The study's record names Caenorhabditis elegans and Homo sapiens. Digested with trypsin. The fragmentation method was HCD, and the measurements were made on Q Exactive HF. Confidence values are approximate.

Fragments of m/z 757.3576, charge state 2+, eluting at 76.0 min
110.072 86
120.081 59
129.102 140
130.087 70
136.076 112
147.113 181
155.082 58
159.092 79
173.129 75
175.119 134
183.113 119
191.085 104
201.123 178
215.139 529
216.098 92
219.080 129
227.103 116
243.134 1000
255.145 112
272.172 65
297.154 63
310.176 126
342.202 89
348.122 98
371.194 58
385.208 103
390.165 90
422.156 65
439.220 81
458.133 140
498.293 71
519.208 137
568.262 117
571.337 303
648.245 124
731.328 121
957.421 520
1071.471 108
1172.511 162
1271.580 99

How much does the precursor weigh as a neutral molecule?
Computed: 1512.701 Da. Method: (m/z − 1.00728) × 2.

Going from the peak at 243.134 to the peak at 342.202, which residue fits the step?
Here the gap is 99.068, a match for valine (V) with its residue mass of 99.068.

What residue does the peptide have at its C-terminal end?
K, that is, lysine.

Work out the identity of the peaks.
- y(1), 147.113
- y(2), 310.176
- y(3), 439.220
- y(4), 568.262
- y(5), 731.328
- y(7), 957.421
- y(8), 1071.471
- y(9), 1172.511
- y(10), 1271.580
- b(2), 243.134
- b(3), 342.202
- y(1)-H2O, 129.102
- y(1)-NH3, 130.087
- a(2), 215.139
- VT-CO internal, 173.129
- VT-H2O internal, 183.113
- VT internal, 201.123
- TN internal, 216.098
- PE internal, 227.103
- PEY internal, 390.165
- EYE internal, 422.156
- PEYE internal, 519.208
- Y immonium, 136.076

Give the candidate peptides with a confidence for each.
LEVTNPEYEEYK
Confidence: 0.99
Other candidates: none in contention

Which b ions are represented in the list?
b2 and b3.

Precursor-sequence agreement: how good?
The calculated value is m/z 757.3565, and the resulting error is +1.5 ppm.

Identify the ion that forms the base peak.
The peak at m/z 243.134 is b(2): the first 2 residues (LE), charge 1+.